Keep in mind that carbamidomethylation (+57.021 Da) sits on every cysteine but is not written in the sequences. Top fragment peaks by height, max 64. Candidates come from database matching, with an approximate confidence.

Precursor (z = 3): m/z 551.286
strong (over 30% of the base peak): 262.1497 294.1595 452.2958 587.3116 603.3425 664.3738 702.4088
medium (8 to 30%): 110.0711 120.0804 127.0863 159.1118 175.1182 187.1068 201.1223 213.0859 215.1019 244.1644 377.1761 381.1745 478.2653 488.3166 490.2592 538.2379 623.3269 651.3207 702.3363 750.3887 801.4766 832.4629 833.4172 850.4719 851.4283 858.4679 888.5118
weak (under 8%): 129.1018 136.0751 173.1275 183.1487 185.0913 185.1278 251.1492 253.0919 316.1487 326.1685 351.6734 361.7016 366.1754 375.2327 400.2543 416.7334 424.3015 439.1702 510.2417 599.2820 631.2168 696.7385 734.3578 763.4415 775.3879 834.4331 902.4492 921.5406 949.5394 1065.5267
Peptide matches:
  VWDHLVTVDPLDSR [99%]
Chemical formula: C74H114N20O23 | Calculated mass: 1650.8366 Da | Explained intensity: 42% | Bonds covered: 10 of 13 | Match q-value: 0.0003 | From protein: glycogenin glucosyltransferase (LOC116291870, A0A6P8HJB6) | Residues the ladder does not order: V1-H4
Labelled peaks:
- y(1), 175.1182
- y(2), 262.1497
- y(3), 377.1761
- y(4), 490.2592
- y(5), 587.3116
- y(5)++, 294.1595
- y(6), 702.3363
- y(6)++, 351.6734
- y(8), 902.4492
- b(4), 538.2379
- b(5), 651.3207
- b(6), 750.3887
- b(7), 851.4283
- b(9), 1065.5267
- a(4), 510.2417
- a(5), 623.3269
- int. TVD, 316.1487
- int. DPL, 326.1685
- int. DHL, 366.1754
- int. WDH, 439.1702
- Imm-H, 110.0711

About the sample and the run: The sample was prepared from Actinia fragacea. Protein digestion was performed with trypsin. Acquisition was done on Q Exactive HF.